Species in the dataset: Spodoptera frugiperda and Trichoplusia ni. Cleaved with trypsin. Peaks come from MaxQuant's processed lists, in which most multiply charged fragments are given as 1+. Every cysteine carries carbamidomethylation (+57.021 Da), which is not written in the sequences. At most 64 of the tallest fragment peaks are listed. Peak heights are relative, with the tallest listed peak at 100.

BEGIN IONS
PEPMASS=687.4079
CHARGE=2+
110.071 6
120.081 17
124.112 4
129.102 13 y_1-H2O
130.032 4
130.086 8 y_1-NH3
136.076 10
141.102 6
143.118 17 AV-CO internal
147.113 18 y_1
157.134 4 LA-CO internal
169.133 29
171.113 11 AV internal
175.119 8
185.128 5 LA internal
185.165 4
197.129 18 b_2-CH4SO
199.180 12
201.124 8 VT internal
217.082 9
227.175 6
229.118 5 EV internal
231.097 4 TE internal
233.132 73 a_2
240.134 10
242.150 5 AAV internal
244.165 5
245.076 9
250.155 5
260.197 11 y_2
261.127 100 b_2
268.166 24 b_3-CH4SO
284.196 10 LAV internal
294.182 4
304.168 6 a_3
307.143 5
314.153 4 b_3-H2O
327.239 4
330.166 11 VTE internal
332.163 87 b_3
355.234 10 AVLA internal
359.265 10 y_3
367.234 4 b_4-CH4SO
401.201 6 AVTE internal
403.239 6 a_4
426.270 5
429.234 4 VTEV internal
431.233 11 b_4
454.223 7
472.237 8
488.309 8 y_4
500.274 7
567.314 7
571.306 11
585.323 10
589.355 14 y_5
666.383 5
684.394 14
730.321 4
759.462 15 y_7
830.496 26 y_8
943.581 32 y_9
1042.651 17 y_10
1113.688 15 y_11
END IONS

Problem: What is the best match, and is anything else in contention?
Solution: {"M(ox)LAVLAAVTEVIK": "confident"}

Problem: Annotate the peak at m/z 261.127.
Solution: You are looking at b_2 at m/z 261.127, which corresponds to the first 2 residues (ML), charge 1+.